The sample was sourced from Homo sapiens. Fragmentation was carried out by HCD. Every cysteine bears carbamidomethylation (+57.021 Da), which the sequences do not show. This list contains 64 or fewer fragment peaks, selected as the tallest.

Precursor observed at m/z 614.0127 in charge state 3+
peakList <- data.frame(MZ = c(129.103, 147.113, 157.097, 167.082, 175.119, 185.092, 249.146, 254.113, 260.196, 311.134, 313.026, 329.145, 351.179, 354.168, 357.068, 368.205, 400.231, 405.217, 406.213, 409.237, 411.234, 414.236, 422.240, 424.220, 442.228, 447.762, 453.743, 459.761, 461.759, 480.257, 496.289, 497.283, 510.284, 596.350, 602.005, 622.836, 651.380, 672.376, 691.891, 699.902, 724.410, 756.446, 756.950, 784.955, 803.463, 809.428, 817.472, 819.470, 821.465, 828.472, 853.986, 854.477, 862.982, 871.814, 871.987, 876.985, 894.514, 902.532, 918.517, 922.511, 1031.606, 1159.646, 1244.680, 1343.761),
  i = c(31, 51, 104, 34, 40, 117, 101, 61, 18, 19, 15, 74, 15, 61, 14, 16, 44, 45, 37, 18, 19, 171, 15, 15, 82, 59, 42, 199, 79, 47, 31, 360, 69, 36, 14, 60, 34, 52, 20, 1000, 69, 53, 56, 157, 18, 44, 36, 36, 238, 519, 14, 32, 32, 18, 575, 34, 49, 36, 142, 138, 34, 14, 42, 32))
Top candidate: PSSGLPNRLPPGAVPPGAR [high]
Modifications: none | Formula: C81H134N26O23 | Calculated mass: 1839.0115 Da | Explained intensity: 89% | Cleavages seen: 14 of 18 | Protein's organism: Homo sapiens | Precursor neutral mass: 1839.016 Da | Order not shown by the fragments: N7-R8, G12-A13, P16-A18
Marked peaks: y1 at 175.119, y4 at 400.231, y5 at 497.283, y5++ at 249.146, y6 at 596.350, y8 at 724.410, y9 at 821.465, y9++ at 411.234, y10 at 918.517, y10++ at 459.761, y11 at 1031.606, y13++ at 651.380, y14++ at 699.902, y15++ at 756.446, y16++ at 784.955, y17++ at 828.472, y18++ at 871.987, b2 at 185.092, b4 at 329.145, b5 at 442.228, b8 at 809.428, b8++ at 405.217, b9 at 922.511, b9++ at 461.759, b10++ at 510.284, b13 at 1244.680, b13++ at 622.836, b14++ at 672.376, y5-NH3 at 480.257, y17-H2O++ at 819.470, y18-H2O++ at 862.982, b2-H2O at 167.082, b3-H2O at 254.113, b4-H2O at 311.134, b5-H2O at 424.220, a2 at 157.097, a5 at 414.236, a9 at 894.514, int PNR at 368.205, int PPGAV at 422.240, y15++ 13C at 756.950